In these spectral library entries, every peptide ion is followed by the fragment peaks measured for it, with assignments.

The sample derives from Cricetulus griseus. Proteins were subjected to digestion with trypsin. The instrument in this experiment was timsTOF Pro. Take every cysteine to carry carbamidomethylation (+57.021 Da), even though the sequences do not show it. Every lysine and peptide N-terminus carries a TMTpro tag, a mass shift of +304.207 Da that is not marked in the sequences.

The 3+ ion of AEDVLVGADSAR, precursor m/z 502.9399
620.318 = 999 (b3)
257.245 = 733
261.206 = 650
263.278 = 563
265.283 = 541
255.252 = 459
253.237 = 408
576.271 = 384 (y6)
315.172 = 270 (y3-H2O)
675.338 = 251 (y7)
719.389 = 227 (b4)
231.131 = 193
175.115 = 166
227.137 = 126
505.291 = 121 (b2)
333.189 = 114 (y3)
115.082 = 112
691.395 = 110 (a4)
313.168 = 103
281.135 = 101
159.080 = 92
201.136 = 88
376.251 = 87 (b1)
548.336 = 77
223.163 = 75
832.469 = 72 (b5)
559.247 = 59 (y6-NH3)
187.085 = 58
788.428 = 57 (y8)
519.250 = 49 (y5)
303.159 = 48
619.313 = 45
279.083 = 41
316.162 = 39 (y3-NH3)
285.158 = 38
113.071 = 37
139.062 = 37
185.061 = 31
431.190 = 31 (y4-NH3)
448.215 = 30 (y4)
102.060 = 30
203.067 = 26
185.166 = 25
357.144 = 24
244.094 = 24 (GAD internal)
541.238 = 24
337.210 = 23
343.171 = 22
228.119 = 22
657.327 = 22 (y7-H2O)
245.153 = 22
309.188 = 22
534.248 = 20
221.115 = 20
331.126 = 20 (GADS internal)
477.296 = 19 (a2)
609.420 = 17
602.309 = 15 (b3-H2O)
805.326 = 15
459.325 = 14
348.258 = 14 (a1)
365.222 = 14
558.259 = 14 (y6-H2O)
256.095 = 14
Certainty: 99%

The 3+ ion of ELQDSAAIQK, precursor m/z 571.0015
259.254 = 999
265.283 = 913
263.271 = 891
255.249 = 780
253.242 = 642
547.341 = 234 (b2)
159.094 = 222
434.258 = 184 (b1)
579.377 = 131 (y2)
451.320 = 123 (y1)
790.425 = 110 (b4)
675.400 = 88 (b3)
564.375 = 84
859.444 = 80 (b5-H2O)
1151.568 = 77
748.379 = 66
877.460 = 65 (b5)
229.136 = 65
948.500 = 49 (b6)
662.339 = 49
562.351 = 47 (y2-NH3)
792.423 = 47
239.135 = 47
345.187 = 46
233.187 = 46
361.219 = 45
147.104 = 45
775.392 = 44
339.140 = 42
619.332 = 39
289.117 = 38
692.459 = 38 (y3)
763.387 = 37
313.222 = 37
279.181 = 36
1009.572 = 36
735.390 = 35
355.218 = 35
561.364 = 35 (y2-H2O)
369.132 = 34
637.296 = 34
349.227 = 33
819.417 = 33
920.501 = 33 (a6)
406.268 = 33 (a1)
519.340 = 32 (a2)
720.398 = 30
529.325 = 30 (b2-H2O)
305.214 = 29 (whole tag)
397.170 = 29
580.364 = 28
997.480 = 25
993.452 = 23
179.162 = 23
634.314 = 22
363.171 = 22
990.433 = 22
889.432 = 21
849.461 = 20 (a5)
660.330 = 20
453.217 = 19
923.465 = 19
388.277 = 19
777.916 = 18
Certainty: 99%

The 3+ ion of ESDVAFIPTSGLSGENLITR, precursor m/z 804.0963
806.418 = 999 (b5)
120.082 = 958 (imm(F))
953.489 = 631 (b6)
636.314 = 438 (b3)
259.262 = 437
265.284 = 406
1344.715 = 394 (y13)
255.252 = 390
735.388 = 359 (b4)
261.272 = 321
253.244 = 319
889.474 = 302 (y8)
171.109 = 219
1146.613 = 217 (y11)
1066.572 = 148 (b7)
802.435 = 145 (y7)
181.074 = 119
1059.583 = 114 (y10)
1247.660 = 106 (y12)
924.485 = 98
175.119 = 92 (y1)
745.430 = 91 (y6)
158.094 = 81 (y1-NH3)
205.102 = 79
187.075 = 77
311.218 = 57
616.375 = 55 (y5)
231.130 = 55
1002.554 = 52 (y9)
309.106 = 47
707.397 = 46
104.058 = 45
199.095 = 44
173.105 = 43
871.458 = 43 (y8-H2O)
1249.656 = 41
233.185 = 41
289.139 = 38
734.378 = 37
673.361 = 35
1326.708 = 34 (y13-H2O)
285.186 = 33
309.232 = 32
183.105 = 31
112.090 = 31
635.303 = 30
144.089 = 29
146.064 = 28
654.852 = 27
243.172 = 27
614.308 = 26
826.355 = 24
219.140 = 24
730.391 = 23
428.221 = 23
1011.536 = 23
179.048 = 20
778.423 = 20 (a5)
599.345 = 20 (y5-NH3)
501.786 = 19 (y9 2+)
701.365 = 19
517.260 = 19
711.377 = 18
859.417 = 18
Certainty: 99%